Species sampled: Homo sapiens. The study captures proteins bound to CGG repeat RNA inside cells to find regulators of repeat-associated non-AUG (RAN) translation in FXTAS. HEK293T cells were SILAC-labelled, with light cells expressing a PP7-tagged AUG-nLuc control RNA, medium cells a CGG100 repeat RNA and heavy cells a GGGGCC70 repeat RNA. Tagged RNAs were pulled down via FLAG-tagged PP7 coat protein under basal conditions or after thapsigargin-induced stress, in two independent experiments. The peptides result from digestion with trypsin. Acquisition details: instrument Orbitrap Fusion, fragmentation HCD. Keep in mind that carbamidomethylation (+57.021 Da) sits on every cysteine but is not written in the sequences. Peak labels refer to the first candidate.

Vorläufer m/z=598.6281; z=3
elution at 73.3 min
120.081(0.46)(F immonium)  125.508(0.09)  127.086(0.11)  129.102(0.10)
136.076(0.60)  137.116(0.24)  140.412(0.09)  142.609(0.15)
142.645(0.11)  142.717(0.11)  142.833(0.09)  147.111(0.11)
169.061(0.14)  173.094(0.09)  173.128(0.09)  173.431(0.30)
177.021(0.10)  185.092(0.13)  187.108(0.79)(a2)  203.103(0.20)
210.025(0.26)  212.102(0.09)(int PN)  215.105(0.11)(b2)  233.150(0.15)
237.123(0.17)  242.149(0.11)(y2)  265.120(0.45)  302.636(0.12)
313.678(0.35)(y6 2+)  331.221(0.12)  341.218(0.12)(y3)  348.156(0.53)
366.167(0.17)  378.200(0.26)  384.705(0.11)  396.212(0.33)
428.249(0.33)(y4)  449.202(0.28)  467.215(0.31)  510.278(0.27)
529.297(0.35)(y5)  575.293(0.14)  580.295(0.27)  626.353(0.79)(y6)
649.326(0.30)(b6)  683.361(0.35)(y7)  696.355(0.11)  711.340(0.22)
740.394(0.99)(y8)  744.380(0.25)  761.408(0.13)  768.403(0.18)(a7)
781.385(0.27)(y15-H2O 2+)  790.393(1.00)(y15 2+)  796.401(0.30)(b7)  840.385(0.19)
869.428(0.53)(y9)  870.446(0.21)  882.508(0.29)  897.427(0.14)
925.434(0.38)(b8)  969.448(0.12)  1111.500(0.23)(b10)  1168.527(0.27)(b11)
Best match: DVGR[+10.0083]PNFEEGGPTSVGR[+10.0083] - very strong, 99%
Precursor mass error: +1.0 ppm; Explained intensity: 50%; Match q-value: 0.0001; From protein: GRB10-interacting GYF protein 2 (GIGYF2, Q6Y7W6); Protein positions: 176-192; Organism: Homo sapiens; Residues the ladder does not order: D1-V2, G3-N6, G16-R17